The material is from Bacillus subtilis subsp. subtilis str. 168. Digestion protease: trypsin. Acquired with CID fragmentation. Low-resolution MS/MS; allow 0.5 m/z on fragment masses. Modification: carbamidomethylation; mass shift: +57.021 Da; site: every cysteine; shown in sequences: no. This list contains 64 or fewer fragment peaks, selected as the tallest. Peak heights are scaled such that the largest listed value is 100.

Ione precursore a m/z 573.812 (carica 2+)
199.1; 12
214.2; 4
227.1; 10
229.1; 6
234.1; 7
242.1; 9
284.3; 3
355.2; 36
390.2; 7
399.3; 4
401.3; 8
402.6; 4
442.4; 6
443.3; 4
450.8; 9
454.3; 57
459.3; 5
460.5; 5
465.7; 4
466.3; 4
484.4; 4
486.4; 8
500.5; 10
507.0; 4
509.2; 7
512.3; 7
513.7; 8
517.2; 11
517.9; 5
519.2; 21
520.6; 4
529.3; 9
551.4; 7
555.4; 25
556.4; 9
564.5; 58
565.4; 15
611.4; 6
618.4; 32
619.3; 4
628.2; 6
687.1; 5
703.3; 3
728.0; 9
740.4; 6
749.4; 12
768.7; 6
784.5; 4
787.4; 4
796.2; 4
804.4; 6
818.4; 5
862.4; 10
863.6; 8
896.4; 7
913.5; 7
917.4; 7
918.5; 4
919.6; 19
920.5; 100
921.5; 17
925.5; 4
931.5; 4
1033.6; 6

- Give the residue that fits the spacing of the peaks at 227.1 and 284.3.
  Subtraction gives 57.2, which matches the residue mass of glycine (G) (57.0).

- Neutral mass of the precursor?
  Subtract 1.00728 from the m/z and multiply the result by 2: 1145.609 Da.

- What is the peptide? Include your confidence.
  LLGNMVEGVSK (prob. 99%)

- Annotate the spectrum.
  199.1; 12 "a2"
214.2; 4 "?"
227.1; 10 "b2"
229.1; 6 "?"
234.1; 7 "y2"
242.1; 9 "?"
284.3; 3 "b3"
355.2; 36 "?"
390.2; 7 "y4"
399.3; 4 "?"
401.3; 8 "?"
402.6; 4 "?"
442.4; 6 "?"
443.3; 4 "?"
450.8; 9 "?"
454.3; 57 "?"
459.3; 5 "?"
460.5; 5 "?"
465.7; 4 "?"
466.3; 4 "?"
484.4; 4 "?"
486.4; 8 "?"
500.5; 10 "?"
507.0; 4 "?"
509.2; 7 "?"
512.3; 7 "b5-NH3"
513.7; 8 "?"
517.2; 11 "y10^2+"
517.9; 5 "?"
519.2; 21 "y5"
520.6; 4 "?"
529.3; 9 "b5"
551.4; 7 "?"
555.4; 25 "?"
556.4; 9 "?"
564.5; 58 "parent-H2O^2+"
565.4; 15 "?"
611.4; 6 "b6-NH3"
618.4; 32 "y6"
619.3; 4 "y6 iso1"
628.2; 6 "b6"
687.1; 5 "?"
703.3; 3 "?"
728.0; 9 "?"
740.4; 6 "b7-NH3"
749.4; 12 "y7"
768.7; 6 "?"
784.5; 4 "?"
787.4; 4 "?"
796.2; 4 "?"
804.4; 6 "?"
818.4; 5 "?"
862.4; 10 "?"
863.6; 8 "?"
896.4; 7 "b9-NH3"
913.5; 7 "b9"
917.4; 7 "?"
918.5; 4 "?"
919.6; 19 "?"
920.5; 100 "y9"
921.5; 17 "y9 iso1"
925.5; 4 "?"
931.5; 4 "?"
1033.6; 6 "y10"

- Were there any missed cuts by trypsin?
  Missed cleavages: none.

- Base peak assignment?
  m/z: 920.5 | Ion: y9 | Description: the last 9 residues (GNMVEGVSK), charge 1+

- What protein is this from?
  Large ribosomal subunit protein uL6 (rplF, P46898), residues 72 to 82.

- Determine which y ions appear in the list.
  y2, y4, y5, y6, y7, y9 and y10.